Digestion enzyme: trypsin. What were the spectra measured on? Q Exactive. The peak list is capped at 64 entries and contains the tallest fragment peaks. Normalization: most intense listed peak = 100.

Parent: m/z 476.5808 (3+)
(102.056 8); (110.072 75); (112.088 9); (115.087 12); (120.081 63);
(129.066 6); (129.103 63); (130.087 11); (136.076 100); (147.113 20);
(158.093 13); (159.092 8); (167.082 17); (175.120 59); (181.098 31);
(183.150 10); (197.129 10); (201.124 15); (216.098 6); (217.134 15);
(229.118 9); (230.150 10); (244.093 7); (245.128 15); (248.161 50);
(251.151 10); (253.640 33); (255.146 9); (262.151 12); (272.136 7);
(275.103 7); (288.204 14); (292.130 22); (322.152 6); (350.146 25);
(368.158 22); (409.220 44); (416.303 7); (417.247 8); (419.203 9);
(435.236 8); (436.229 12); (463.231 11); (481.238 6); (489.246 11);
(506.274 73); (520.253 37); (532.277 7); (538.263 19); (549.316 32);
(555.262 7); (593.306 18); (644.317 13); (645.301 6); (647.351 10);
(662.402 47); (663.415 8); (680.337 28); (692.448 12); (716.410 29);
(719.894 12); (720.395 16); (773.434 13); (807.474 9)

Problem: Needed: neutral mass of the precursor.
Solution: 1426.721 Da, the result of (m/z minus 1.00728) times 3.

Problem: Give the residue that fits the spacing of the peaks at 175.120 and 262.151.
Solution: Peak-to-peak difference 87.031; matches serine (S), residue mass 87.032.

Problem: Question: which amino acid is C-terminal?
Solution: Residue: arginine (R).

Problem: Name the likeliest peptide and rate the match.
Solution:
1) ETHLGPLSSPFSR: high, 99%

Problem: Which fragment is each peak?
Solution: 102.056 is a1 | 110.072 is imm. H | 112.088 is imm. R-NH3 | 120.081 is imm. F | 158.093 is y1-NH3 | 175.120 is y1 | 201.124 is int(LS) | 245.128 is y2-NH3 | 251.151 is int(HL) | 253.640 is y4++ | 262.151 is y2 | 350.146 is b3-H2O | 368.158 is b3 | 409.220 is y3 | 463.231 is b4-H2O | 481.238 is b4 | 489.246 is y4-NH3 | 506.274 is y4 | 520.253 is b5-H2O | 538.263 is b5 | 593.306 is y5 | 680.337 is y6

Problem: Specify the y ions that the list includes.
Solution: y1, y2, y3, y4, y5 and y6.

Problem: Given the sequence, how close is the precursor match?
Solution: Using the theoretical m/z of 476.5808, one obtains an error of +0.1 ppm.